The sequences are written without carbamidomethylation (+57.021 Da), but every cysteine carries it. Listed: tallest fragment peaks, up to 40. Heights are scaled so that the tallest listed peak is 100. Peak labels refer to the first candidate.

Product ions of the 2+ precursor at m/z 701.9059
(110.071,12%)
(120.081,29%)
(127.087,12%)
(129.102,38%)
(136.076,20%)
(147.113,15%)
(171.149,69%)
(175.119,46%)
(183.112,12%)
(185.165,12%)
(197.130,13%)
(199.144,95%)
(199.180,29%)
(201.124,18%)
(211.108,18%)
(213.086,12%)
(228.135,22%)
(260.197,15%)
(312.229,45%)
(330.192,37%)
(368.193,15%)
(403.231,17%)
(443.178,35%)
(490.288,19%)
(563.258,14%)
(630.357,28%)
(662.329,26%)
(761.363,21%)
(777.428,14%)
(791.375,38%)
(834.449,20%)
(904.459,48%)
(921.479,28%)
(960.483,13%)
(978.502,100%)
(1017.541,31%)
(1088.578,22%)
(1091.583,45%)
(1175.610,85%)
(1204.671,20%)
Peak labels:
147.11: y1
403.23: y4
630.36: y7
777.43: y8
834.45: y9
921.48: y10
978.50: y11
1091.58: y12
1204.67: y13
199.14: b2
312.23: b3
129.10: y1-H2O
201.12: y2-NH3
904.46: y10-NH3
960.48: y11-H2O
171.15: a2
120.08: Imm-F
Top hit: VVIIGSGFGGLNAAK [very high]
Calculated monoisotopic mass: 1401.7980 Da; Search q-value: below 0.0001; Neutral mass: 1401.797 Da; Stretches of unproven order: G9-L11, N12-A14
Likely interfering peptide: VQSALLEVMQER, charge 2, m/z 701.87; its peaks: y1 175.12, b2 228.14, y4 563.26, y5 662.33, y6 791.38, y8 1017.54, y9 1088.58, y10 1175.61

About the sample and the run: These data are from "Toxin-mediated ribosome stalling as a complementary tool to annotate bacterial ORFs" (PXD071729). Source species: Mycobacterium tuberculosis H37Rv. Proteolytic enzyme: trypsin. Mass spectrometer: Orbitrap Eclipse.